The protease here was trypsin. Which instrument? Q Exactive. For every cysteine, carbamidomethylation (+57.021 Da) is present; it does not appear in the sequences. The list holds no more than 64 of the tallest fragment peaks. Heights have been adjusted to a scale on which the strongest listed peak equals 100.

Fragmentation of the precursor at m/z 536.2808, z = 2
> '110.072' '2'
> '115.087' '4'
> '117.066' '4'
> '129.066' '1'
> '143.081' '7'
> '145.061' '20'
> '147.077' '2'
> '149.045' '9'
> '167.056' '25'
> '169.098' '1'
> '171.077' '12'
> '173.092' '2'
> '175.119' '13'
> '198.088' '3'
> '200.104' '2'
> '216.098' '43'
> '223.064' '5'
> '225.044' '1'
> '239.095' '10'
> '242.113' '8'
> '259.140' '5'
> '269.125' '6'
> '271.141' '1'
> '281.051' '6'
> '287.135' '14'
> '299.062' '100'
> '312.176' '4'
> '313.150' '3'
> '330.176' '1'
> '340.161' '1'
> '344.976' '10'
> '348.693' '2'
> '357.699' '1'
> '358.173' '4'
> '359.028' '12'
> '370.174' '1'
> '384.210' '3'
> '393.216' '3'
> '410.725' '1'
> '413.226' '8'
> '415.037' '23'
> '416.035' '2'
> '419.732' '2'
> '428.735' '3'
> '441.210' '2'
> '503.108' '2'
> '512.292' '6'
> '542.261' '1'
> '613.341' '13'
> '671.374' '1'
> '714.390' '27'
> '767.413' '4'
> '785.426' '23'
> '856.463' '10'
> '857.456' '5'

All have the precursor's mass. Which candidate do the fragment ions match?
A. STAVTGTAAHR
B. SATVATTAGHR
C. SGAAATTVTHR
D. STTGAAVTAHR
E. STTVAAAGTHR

Select C (SGAAATTVTHR).

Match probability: 99%
Peaks accounted for: 216.098: b3; 714.390: y6; 785.426: y7; 145.061: b2; 287.135: b4; 613.341: y5; 175.119: y1; 856.463: y8; 413.226: y3; 143.081: internal AA; 512.292: y4; 269.125: b4-H2O; 259.140: a4; 115.087: internal AA-CO; 117.066: a2; 767.413: y7-H2O; 358.173: b5; 312.176: y2; 393.216: y7^2; 384.210: y7-H2O^2; 198.088: b3-H2O; 428.735: y8^2; 110.072: immonium H; 419.732: y8-H2O^2; 200.104: internal GAA; 441.210: b6-H2O; 348.693: y6-H2O^2; 173.092: internal AT; 340.161: b5-H2O; 357.699: y6^2; 330.176: a5; 129.066: internal GA; 542.261: b7-H2O; 271.141: internal GAAA